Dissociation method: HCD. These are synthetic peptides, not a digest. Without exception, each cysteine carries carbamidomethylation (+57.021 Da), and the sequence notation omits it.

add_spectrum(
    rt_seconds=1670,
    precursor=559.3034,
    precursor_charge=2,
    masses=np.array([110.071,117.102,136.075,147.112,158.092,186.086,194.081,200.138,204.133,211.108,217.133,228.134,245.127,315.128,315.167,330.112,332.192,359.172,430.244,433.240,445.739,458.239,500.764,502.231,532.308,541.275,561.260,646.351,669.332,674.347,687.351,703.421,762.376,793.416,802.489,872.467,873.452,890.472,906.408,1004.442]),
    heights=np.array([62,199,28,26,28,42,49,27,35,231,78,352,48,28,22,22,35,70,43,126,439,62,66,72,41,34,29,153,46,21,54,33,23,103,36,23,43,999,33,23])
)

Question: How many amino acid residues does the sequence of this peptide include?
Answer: Residues: 10.

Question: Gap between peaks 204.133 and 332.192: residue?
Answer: The residue mass of glutamine (Q) is 128.059, which matches the gap of 128.059.

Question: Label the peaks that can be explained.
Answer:
* 147.112 = y1
* 158.092 = internal QG-CO
* 186.086 = internal QG
* 200.138 = a2
* 204.133 = y2
* 211.108 = b2-NH3
* 217.133 = internal PF-CO
* 228.134 = b2
* 245.127 = internal PF
* 315.167 = y3-NH3
* 332.192 = y3
* 359.172 = internal PFN
* 433.240 = y4
* 445.739 = y8++
* 458.239 = internal PFNV
* 500.764 = y9-H2O++
* 532.308 = y5
* 646.351 = y6
* 793.416 = y7
* 872.467 = y8-H2O
* 873.452 = y8-NH3
* 890.472 = y8

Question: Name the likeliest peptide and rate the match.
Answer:
* VQPFNVTQGK | 99%

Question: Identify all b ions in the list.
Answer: b2.

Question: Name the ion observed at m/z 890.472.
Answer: The annotation at m/z 890.472 is y8, which stands for the last 8 residues (PFNVTQGK), charge 1+.

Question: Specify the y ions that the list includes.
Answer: y1, y2, y3, y4, y5, y6, y7 and y8.

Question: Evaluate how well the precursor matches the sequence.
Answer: Compared with the calculated m/z (559.3037), the error amounts to -0.5 ppm.